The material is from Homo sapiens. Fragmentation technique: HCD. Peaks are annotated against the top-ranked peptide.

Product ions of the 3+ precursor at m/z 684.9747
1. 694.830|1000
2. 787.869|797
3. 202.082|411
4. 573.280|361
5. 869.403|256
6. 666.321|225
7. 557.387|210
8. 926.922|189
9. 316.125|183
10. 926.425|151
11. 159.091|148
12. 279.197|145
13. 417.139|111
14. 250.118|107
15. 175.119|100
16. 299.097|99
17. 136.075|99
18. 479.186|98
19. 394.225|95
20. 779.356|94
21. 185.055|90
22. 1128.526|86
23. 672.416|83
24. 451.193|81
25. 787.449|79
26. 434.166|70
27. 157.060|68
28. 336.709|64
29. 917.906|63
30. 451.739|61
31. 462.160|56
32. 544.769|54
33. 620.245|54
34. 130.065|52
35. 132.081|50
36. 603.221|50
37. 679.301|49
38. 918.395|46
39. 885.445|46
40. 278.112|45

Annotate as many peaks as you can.
y12++ (694.830), y13++ (787.869), b2+ (202.082), y10++ (573.280), y14++ (869.403), y11++ (666.321), y4+ (557.387), y15++ iso1 (926.922), b3+ (316.125), y15++ (926.425), imm. W (159.091), y4++ (279.197), NY-CO internal (250.118), y1+ (175.119), b3-NH3+ (299.097), imm. Y (136.075), b4+ (479.186), y6++ (394.225), y13-NH3++ (779.356), b2-NH3+ (185.055), y10-NH3+ (1128.526), y5+ (672.416), a4+ (451.193), y6+ (787.449), y5++ (336.709), y15-NH3++ (917.906), y7++ (451.739), b4-NH3+ (462.160), y9++ (544.769), precursor-NH3+++ (679.301), y7-NH3+ (885.445), NY internal (278.112)

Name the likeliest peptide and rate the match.
SNNYWGWGGEDDDLRLR
Confidence: 99%
Other candidates: nothing close

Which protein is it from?
Beta-1,4-galactosyltransferase 4 (B4GALT4, O60513), residues 250 to 266.

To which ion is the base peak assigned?
Ion y12++ is the peak at m/z 694.830: the last 12 residues (GWGGEDDDLRLR), charge 2+.